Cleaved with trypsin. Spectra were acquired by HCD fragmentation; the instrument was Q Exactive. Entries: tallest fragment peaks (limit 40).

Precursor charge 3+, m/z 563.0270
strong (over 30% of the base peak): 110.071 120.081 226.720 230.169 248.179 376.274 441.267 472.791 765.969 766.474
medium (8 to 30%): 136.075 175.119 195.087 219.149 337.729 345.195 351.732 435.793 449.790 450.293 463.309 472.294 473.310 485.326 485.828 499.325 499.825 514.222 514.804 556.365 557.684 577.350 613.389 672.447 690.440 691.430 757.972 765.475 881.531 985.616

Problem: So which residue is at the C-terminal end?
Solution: Lysine, symbol K.

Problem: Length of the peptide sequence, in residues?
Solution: Residue count: 9.

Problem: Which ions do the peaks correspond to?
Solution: 230.169 intact tag, 345.195 b1, 351.732 b2^2, 376.274 y1, 435.793 y6-H2O^2, 441.267 b4-NH3^2, 449.790 b4^2, 450.293 b4^2+i, 463.309 y2, 499.325 b5^2, 499.825 b5^2+i, 577.350 y3, 690.440 y4, 881.531 b4-NH3, 985.616 y7

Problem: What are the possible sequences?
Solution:
- [TMT6plex]-DK[TMT6plex]PVVLNSK[TMT6plex]: almost certain, 99%

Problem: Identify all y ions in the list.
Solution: y1, y2, y3, y4 and y7.

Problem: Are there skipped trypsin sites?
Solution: Zero.

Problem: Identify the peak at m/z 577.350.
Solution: m/z: 577.350 | Ion: y3 | Description: the last 3 residues (NSK), charge 1+

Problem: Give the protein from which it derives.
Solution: Very-long-chain enoyl-CoA reductase (ECR, Q9M2U2), residues 57 to 65 (shared; other genes: 1).